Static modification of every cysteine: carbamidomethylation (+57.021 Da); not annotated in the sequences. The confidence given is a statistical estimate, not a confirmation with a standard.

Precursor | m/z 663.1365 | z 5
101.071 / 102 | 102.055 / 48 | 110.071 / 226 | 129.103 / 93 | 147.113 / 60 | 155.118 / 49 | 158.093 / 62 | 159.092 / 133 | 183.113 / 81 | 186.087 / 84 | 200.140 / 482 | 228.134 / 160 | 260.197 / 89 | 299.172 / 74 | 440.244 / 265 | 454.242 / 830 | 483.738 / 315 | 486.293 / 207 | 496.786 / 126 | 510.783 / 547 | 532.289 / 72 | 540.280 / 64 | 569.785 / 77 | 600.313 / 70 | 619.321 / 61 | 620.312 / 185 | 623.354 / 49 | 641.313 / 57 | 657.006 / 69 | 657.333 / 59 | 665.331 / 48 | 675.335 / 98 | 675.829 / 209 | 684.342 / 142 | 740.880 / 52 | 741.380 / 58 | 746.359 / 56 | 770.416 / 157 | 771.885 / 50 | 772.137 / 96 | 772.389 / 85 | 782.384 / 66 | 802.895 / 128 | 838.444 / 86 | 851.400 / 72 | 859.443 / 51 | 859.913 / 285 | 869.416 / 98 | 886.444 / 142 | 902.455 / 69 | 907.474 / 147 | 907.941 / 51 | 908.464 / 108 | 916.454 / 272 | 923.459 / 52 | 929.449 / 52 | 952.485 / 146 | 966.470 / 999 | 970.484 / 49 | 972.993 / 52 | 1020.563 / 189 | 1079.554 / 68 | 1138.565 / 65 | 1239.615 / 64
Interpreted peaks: 101.07 = imm. Q | 102.06 = imm. E | 110.07 = imm. H | 129.10 = y1-H2O | 147.11 = y1 | 159.09 = imm. W | 200.14 = a2 | 228.13 = b2 | 260.20 = y2 | 299.17 = internal LNA | 486.29 = y4 | 569.79 = y9++ | 620.31 = y10++ | 623.35 = y5 | 675.34 = y11-H2O++ | 675.83 = y11-NH3++ | 684.34 = y11++ | 740.88 = y12++ | 741.38 = y12++ iso1 | 802.90 = b14++ | 838.44 = y7 | 851.40 = b16-NH3++ | 859.91 = b16++ | 886.44 = y23+++ | 907.94 = b17-NH3++ | 916.45 = b17++ | 929.45 = y24+++ | 952.49 = y8 | 972.99 = b18++ | 1138.57 = y9 | 1239.62 = y10
Proposed peptide: NLNALEPDHRVESEGGLIQTWNSQHPELK
Assignment confidence: 98%
Modified residues: none | Error: +3.9 ppm | Explained intensity: 43% | Neutral mass: 3310.646 Da | Peptide ends: one end was not made by the enzyme

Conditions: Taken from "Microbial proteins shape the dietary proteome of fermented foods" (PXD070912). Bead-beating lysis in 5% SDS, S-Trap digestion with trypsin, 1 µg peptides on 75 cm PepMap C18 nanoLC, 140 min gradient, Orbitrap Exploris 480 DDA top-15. Sample conditions: material: tempeh; extract: SDS lysate, S-Trap tryptic peptides. The peptides come from proteins digested with trypsin. These are HCD spectra acquired on Orbitrap Exploris 480.